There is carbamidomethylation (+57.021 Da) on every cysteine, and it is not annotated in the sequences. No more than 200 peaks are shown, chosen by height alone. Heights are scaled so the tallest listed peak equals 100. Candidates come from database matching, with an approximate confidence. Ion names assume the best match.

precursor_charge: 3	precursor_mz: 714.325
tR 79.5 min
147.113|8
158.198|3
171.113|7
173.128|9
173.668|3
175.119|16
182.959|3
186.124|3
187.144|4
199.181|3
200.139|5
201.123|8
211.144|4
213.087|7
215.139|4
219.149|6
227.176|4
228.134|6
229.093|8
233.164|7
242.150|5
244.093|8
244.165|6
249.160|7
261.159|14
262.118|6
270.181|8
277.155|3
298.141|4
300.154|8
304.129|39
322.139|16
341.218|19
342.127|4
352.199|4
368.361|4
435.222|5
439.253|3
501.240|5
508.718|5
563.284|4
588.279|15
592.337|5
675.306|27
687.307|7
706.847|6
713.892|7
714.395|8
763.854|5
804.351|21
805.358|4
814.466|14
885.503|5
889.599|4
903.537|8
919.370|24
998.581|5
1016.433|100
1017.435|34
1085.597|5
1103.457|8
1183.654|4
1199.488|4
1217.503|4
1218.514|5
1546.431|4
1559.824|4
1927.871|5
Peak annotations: 175.119 y1, 200.139 internal QV-CO, 213.087 internal PD, 228.134 internal QV, 229.093 internal NN, 233.164 internal FL-CO, 242.150 internal LQ, 261.159 internal FL, 262.118 internal FN, 304.129 b3-H2O, 322.139 b3, 341.218 internal LQV, 342.127 internal PDE, 435.222 b4, 501.240 y3, 508.718 y8++, 563.284 b5, 588.279 y4, 675.306 y5, 804.351 y6, 805.358 y6 isotope, 919.370 y7, 1016.433 y8, 1017.435 y8 isotope, 1103.457 y9, 1199.488 y10-H2O, 1217.503 y10, 1218.514 y10 isotope
Match: SSFLQVFNNSPDESSYYR with an M+1 precursor (confidence 90%)
Modifications: none; Chemical formula: C95H134N24O33; Calculated monoisotopic mass: 2138.9545 Da; Share of listed intensity explained: 65%; Cleavages seen: 12 of 17; Protein match: Protein transport protein Sec23A (SEC23A, Q15436); Protein positions: 587-604; Protein's organism: Homo sapiens; Measured neutral mass: 2139.953 Da (M+1 peak); Order not shown by the fragments: S1-F3, V6-N8

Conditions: The sample comes from Homo sapiens. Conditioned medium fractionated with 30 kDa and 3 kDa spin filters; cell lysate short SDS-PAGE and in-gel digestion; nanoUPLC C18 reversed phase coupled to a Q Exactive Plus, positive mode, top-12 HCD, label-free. Digestion was done with trypsin. Fragmented by HCD.